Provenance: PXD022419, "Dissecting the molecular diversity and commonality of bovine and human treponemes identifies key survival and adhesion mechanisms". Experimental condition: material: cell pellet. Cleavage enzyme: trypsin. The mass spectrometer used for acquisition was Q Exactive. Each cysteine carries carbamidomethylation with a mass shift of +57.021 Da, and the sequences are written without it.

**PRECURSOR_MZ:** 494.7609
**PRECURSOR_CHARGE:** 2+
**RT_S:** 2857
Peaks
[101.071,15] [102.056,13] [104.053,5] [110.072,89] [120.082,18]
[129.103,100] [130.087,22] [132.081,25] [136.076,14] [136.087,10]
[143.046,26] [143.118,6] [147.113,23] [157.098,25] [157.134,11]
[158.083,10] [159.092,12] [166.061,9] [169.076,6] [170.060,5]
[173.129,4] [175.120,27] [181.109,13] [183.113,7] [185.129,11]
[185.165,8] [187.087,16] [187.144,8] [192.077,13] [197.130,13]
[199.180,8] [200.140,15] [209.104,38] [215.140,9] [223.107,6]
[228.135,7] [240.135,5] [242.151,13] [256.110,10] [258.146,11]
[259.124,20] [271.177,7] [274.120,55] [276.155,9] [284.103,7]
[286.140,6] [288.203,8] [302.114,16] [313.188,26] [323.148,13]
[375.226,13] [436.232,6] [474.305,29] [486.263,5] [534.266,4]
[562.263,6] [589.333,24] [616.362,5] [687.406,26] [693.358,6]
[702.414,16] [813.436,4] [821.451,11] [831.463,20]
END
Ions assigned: 147.113 is y1 +K; 276.155 is y2 +E; 375.226 is y3 +V; 616.362 is y5 +LQ; 687.406 is y6 +A; 302.114 is b2 +DW; 129.103 is y1-H2O; 130.087 is y1-NH3; 258.146 is y2-H2O; 486.263 is y4-NH3; 284.103 is b2-H2O; 274.120 is a2; 101.071 is Q immonium; 102.056 is E immonium; 159.092 is W immonium
Possible sequences:
1. DWALQVEK	0.99
Precursor mass error: +4.8 ppm
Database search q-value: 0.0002
Protein match: TatD family hydrolase (HMPREF9195_02370, A0AA87NK27)
Neutral mass: 987.507 Da